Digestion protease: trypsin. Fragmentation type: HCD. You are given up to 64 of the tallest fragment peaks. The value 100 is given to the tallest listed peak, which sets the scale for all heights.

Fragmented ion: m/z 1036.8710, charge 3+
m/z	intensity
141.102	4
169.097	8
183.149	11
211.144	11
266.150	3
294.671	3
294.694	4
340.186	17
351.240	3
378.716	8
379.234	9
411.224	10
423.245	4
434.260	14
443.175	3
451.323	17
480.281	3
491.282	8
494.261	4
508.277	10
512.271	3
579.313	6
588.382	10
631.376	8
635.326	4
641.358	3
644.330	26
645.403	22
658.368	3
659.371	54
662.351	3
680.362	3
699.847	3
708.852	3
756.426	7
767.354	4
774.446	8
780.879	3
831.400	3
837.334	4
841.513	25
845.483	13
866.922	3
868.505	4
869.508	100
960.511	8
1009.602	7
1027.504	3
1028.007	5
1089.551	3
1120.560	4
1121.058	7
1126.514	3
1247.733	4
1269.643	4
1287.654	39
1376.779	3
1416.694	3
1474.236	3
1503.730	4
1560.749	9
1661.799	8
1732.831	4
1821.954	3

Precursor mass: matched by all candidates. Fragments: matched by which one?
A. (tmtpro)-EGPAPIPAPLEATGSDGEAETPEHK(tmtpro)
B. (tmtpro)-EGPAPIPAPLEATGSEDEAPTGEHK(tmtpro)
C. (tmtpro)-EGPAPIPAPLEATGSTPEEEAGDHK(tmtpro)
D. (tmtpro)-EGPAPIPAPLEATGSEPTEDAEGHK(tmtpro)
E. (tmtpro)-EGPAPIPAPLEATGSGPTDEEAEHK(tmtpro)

Answer: D
The matched b and y ions number 20 for A, 24 for B, 22 for C, 29 for D and 20 for E.

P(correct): 99%
Annotated peaks: 141.10 int PA-CO; 169.10 int PA; 183.15 int PI-CO; 211.14 int PI; 266.15 int PAP; 294.69 y_2++; 340.19 int PLE; 379.23 int PAPI; 411.22 int APLE; 423.25 y_5++; 434.26 b_1; 443.18 int PTED; 451.32 y_1; 491.28 b_2; 508.28 int PAPLE; 512.27 int PLEAT; 579.31 int PAPLEA; 588.38 y_2; 631.38 a_4; 635.33 y_9-H2O++; 641.36 b_4-H2O; 644.33 y_9++; 645.40 y_3; 659.37 b_4; 699.85 y_10-H2O++; 708.85 y_10++; 756.43 b_5; 774.45 y_4; 780.88 y_12++; 831.40 y_13++; 841.51 a_6; 845.48 y_5; 866.92 y_14++; 869.51 b_6; 960.51 y_6; 1027.50 y_17-H2O++; 1028.01 y_17-NH3++; 1089.55 y_7; 1120.56 y_19++; 1121.06 y_19++ M+1; 1247.73 b_10; 1269.64 y_9-H2O; 1287.65 y_9; 1376.78 b_11; 1416.69 y_10; 1503.73 y_11; 1560.75 y_12; 1661.80 y_13; 1732.83 y_14; 1821.95 b_16